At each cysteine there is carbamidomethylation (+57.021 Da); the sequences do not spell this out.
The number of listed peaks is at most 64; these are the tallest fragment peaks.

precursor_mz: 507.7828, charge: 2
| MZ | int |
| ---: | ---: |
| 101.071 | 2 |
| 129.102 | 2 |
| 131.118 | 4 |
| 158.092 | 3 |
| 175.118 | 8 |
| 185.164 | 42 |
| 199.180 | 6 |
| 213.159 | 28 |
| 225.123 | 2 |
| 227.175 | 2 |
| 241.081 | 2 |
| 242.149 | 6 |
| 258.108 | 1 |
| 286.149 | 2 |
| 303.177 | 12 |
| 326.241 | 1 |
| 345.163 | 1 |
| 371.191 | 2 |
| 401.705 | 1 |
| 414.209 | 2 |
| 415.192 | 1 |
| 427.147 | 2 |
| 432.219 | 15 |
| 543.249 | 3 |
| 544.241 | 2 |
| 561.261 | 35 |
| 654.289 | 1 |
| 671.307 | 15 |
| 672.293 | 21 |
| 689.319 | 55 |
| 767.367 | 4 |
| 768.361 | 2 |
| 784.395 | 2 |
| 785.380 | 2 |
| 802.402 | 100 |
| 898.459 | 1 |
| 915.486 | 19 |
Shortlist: {"VLLQEEGAR": 0.99}
Chemical formula: C43H75N13O15
Precursor mass error: +0.5 ppm
Share of listed intensity explained: 95%
Bonds covered: 7 of 8
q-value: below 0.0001
Protein match: Desmoplakin (Dsp, E9Q557)
Protein positions: 1188-1196
Protein's organism: Mus musculus
Peak identities: imm. Q (101.071) | y1-NH3 (158.092) | y1 (175.118) | a2 (185.164) | int LL-CO (199.180) | b2 (213.159) | int LL (227.175) | int LQ (242.149) | int QE (258.108) | y3-NH3 (286.149) | y3 (303.177) | b3 (326.241) | y6^2+ (345.163) | int LQE (371.191) | y7^2+ (401.705) | y4-H2O (414.209) | y4-NH3 (415.192) | y4 (432.219) | y5-H2O (543.249) | y5 (561.261) | y6-H2O (671.307) | y6-NH3 (672.293) | y6 (689.319) | y7-H2O (784.395) | y7-NH3 (785.380) | y7 (802.402) | y8-NH3 (898.459) | y8 (915.486)

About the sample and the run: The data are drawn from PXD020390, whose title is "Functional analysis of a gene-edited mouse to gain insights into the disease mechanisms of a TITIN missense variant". Organism: Mus musculus. The protease here was trypsin. Mass spectrometer: Q Exactive.